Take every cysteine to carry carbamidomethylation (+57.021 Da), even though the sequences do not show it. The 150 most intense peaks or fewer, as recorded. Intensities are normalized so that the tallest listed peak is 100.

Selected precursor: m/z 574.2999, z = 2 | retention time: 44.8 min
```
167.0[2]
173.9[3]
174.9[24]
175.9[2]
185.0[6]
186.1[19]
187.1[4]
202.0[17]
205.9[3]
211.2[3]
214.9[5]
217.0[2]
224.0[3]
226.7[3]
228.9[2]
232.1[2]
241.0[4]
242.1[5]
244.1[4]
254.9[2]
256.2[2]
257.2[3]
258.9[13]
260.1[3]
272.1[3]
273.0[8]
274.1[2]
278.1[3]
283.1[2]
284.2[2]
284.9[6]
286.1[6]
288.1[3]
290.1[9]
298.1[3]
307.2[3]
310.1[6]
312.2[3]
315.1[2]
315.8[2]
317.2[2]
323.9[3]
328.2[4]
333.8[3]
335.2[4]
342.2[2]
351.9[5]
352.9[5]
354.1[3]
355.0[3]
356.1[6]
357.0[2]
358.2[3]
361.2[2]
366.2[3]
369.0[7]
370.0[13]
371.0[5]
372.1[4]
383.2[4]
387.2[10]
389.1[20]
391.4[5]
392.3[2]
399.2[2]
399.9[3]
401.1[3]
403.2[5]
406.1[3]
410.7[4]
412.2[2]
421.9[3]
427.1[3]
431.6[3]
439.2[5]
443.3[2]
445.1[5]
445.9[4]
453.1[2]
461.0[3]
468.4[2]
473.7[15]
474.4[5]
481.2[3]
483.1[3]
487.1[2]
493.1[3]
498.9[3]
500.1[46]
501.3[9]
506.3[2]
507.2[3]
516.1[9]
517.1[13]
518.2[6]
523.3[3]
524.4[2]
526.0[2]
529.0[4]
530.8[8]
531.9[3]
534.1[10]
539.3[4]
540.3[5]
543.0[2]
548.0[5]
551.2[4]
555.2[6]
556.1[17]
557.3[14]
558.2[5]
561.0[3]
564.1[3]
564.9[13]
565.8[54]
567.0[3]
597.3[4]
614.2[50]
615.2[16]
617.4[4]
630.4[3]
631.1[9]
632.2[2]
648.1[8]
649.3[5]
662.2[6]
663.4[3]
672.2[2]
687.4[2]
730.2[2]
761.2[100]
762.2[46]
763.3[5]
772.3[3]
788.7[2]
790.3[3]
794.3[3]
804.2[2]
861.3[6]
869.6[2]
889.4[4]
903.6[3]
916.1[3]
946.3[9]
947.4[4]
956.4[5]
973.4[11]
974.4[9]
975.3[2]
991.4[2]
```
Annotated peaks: y1 +R 174.9, y2 +D 290.1, y3 +L 403.2, y4 +P 500.1, y5 +N 614.2, y6 +F 761.2, y7 +K 889.4, y8 +G 946.3, y8(2+) 473.7, b2 +NS 202.0, b3 +G 258.9, b4 +K 387.2, b5 +F 534.1, b6 +N 648.1, b9 +PLD 973.4, b2-NH3 185.0, b3-H2O 241.0, b4-NH3 370.0, b5-H2O 516.1, b6-NH3 631.1, b5-NH3 or y9(2+) 517.1, y5 isotope 615.2, b6-NH3 isotope 632.2, y6 isotope 762.2, y8 isotope 947.4
Candidate sequences:
1. NSGKFNPLDR (secure)
PTMs: none; Chemical formula: C49H78N16O16; Calculated mass: 1146.5782 Da; Precursor mass error: +6.2 ppm; Intensity explained: 45%; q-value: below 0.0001; Protein match: Tol-Pal system protein TolB (tolB, P0A857); Protein positions: 64-73; Protein's organism: Escherichia coli; Precursor neutral mass: 1146.585 Da; Order taken from the database: N1-S2

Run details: Source species: Escherichia coli. Sample conditions: material: cells. Protein digestion was performed with trypsin. Fragmentation: CID; instrument: LTQ Orbitrap Elite. MS2 resolution: low (0.5 m/z tolerance).